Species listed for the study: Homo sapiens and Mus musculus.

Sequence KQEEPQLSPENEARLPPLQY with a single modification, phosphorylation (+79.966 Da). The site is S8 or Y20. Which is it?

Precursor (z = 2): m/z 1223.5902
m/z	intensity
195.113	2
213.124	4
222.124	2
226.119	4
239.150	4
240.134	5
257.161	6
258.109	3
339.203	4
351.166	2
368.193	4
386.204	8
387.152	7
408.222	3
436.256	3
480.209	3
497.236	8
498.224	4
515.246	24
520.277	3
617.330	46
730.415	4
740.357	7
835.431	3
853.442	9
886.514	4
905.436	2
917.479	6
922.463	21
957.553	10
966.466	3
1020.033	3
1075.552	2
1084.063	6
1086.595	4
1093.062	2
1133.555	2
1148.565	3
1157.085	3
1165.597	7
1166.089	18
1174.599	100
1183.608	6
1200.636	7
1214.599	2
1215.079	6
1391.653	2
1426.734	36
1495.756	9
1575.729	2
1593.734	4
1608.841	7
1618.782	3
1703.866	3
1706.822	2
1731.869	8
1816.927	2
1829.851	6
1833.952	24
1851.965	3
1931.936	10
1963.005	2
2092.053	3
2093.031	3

Modified at S8: KQEEPQLS[Phospho]PENEARLPPLQY. Ion(s) y5 at 617.330, y8 at 957.553 and y12 at 1426.734: match for S8, no match for Y20.

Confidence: 99%
What each peak is:
520.277 → y4
617.330 → y5 +P
730.415 → y6 +L
886.514 → y7 +R
957.553 → y8 +A
1086.595 → y9 +E
1200.636 → y10 +N
1426.734 → y12 +PE
1593.734 → y13 +S[Phospho]
1706.822 → y14 +L
1931.936 → y16 +PQ
966.466 → y16^2
257.161 → b2 +KQ
386.204 → b3 +E
515.246 → b4 +E
740.357 → b6 +PQ
853.442 → b7 +L
1829.851 → b15
1183.608 → y10-NH3
1495.756 → y13-H3PO4
1575.729 → y13-H2O
1608.841 → y14-H3PO4
1833.952 → y16-H3PO4
917.479 → y16-H3PO4^2
1963.005 → y17-H3PO4
2092.053 → y18-H3PO4
239.150 → b2-H2O
240.134 → b2-NH3
368.193 → b3-H2O
497.236 → b4-H2O
498.224 → b4-NH3
835.431 → b7-H2O
922.463 → b8-H3PO4
1148.565 → b10-H3PO4
1391.653 → b12-H3PO4
1618.782 → b14-H3PO4
1731.869 → b15-H3PO4
1020.033 → b18-H3PO4^2
1084.063 → b19-H3PO4^2
1174.599 → precursor-H3PO4^2
1215.079 → precursor-NH3^2
195.113 → int PP
226.119 → int PQ
258.109 → int QE
339.203 → int PQL
387.152 → int QEE
436.256 → int PPLQ
2093.031 → y18-H3PO4 M+1